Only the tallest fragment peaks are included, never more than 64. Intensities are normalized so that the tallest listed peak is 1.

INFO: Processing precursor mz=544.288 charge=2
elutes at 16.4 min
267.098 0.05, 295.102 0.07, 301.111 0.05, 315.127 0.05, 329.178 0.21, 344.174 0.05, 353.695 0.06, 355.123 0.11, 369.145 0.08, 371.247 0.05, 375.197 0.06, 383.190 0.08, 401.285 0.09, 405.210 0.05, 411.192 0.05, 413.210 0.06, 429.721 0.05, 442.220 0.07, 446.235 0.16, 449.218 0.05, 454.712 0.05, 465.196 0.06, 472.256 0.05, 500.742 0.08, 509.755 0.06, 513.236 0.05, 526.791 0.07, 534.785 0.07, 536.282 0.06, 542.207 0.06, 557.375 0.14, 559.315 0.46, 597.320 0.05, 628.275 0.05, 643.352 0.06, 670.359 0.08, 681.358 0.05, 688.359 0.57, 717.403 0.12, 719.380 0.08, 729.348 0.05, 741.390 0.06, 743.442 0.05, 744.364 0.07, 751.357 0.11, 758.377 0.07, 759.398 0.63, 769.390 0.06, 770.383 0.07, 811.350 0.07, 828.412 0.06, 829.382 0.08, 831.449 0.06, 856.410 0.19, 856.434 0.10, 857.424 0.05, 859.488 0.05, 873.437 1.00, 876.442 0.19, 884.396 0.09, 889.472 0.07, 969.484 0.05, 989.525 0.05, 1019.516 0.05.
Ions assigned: {"int. NAE": 315.127, "b3": 329.178, "y3": 375.197, "b4-17": 383.190, "y4": 446.235, "y5": 559.315, "y6-18": 670.359, "y6": 688.359, "y7-18": 741.390, "y7": 759.398, "y8-17": 856.410, "y8": 873.437, "y9-17": 969.484}
Ranking: {"TLNAELAAER": "99%"}
Mods: none
Matched intensity: 51%
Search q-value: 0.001
From protein: Myosin-10 (MYH10, P35580)
Location: 1768-1777
Protein's organism: Homo sapiens
Observed mass: 1086.561 Da
Cleavage: one end was not made by the enzyme
Order not fixed by the main ion series: T1-L2, A8-R10

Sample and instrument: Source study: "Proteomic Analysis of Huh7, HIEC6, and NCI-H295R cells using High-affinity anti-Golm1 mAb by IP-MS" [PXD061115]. Sample organism: Homo sapiens. Experimental condition: strain: NCI-H295R; treatment: control IgG pull-down; extract: immunoprecipitation. Proteins were subjected to digestion with trypsin. The mass spectrometer was Bruker Daltonics timsTOF series.